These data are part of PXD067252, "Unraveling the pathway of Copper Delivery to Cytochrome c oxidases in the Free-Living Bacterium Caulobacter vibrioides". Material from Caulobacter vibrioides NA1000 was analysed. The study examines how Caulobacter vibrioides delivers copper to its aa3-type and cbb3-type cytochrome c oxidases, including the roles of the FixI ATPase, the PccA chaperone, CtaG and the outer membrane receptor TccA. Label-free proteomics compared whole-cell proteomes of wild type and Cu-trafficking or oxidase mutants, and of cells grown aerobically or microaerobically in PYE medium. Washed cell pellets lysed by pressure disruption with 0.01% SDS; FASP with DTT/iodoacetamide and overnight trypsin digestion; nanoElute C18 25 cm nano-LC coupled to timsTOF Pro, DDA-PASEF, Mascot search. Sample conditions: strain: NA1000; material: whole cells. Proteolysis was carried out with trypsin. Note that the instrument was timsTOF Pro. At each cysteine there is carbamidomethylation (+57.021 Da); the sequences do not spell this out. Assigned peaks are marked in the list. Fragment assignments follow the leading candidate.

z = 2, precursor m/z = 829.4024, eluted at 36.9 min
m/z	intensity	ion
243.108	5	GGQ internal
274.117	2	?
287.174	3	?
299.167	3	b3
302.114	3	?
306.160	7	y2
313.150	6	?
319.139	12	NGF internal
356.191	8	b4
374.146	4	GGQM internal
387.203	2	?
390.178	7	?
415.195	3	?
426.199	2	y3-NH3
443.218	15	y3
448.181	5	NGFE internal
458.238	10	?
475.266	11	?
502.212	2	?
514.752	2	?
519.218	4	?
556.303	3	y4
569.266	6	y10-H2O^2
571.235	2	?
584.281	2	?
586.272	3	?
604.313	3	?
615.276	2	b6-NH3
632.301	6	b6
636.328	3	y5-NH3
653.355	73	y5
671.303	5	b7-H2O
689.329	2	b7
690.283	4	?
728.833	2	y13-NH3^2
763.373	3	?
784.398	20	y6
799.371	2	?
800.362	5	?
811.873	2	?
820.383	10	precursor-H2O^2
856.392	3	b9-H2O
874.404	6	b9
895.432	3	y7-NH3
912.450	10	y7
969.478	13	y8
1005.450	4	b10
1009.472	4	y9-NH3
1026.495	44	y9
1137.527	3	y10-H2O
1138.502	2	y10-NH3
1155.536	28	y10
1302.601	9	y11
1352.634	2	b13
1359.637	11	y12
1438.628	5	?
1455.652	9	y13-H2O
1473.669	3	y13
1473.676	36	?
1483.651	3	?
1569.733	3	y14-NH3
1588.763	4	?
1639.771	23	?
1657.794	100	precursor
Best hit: AINGFEGGQMPLHMR (confidence 0.99)
Mods: none | Molecular formula: C71H112N22O20S2 | Mass error: +2.3 ppm | Explained intensity: 75% | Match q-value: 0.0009 | Organism: Caulobacter vibrioides | Termini: one end was not made by the enzyme